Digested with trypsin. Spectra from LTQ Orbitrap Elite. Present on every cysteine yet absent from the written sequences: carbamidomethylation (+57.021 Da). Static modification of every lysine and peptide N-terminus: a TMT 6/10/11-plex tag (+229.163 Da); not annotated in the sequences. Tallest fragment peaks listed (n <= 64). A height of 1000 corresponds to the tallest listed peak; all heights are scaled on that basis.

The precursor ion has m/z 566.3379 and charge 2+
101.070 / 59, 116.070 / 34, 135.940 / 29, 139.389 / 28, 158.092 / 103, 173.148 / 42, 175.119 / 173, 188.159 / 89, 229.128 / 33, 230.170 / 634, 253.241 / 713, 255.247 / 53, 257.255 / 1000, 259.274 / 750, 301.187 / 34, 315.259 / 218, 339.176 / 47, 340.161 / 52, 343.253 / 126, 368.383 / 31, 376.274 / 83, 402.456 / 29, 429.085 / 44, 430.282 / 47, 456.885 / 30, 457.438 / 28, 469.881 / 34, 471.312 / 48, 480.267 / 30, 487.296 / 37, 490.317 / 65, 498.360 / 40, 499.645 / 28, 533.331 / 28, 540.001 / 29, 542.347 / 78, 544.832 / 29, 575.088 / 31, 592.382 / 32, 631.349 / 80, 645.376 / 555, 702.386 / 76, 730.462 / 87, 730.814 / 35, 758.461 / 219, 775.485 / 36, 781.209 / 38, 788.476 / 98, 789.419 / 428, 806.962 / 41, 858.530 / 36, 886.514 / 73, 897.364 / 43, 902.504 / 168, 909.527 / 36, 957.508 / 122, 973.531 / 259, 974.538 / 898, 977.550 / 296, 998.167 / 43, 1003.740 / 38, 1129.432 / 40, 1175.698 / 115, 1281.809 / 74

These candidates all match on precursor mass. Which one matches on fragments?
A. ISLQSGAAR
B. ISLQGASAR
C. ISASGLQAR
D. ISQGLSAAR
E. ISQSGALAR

Answer: C, ISASGLQAR.

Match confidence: high
Annotated peaks: 175.119 (y1 +R), 487.296 (y4 +LQA), 631.349 (y6 +SG), 702.386 (y7 +A), 789.419 (y8 +S), 343.253 (b1 +I), 430.282 (b2 +S), 645.376 (b5 +ASG), 758.461 (b6 +L), 886.514 (b7 +Q), 158.092 (y1-NH3), 229.128 (y2-NH3), 315.259 (a1), 730.462 (a6), 101.070 (Imm-Q), 230.170 (cleaved tag)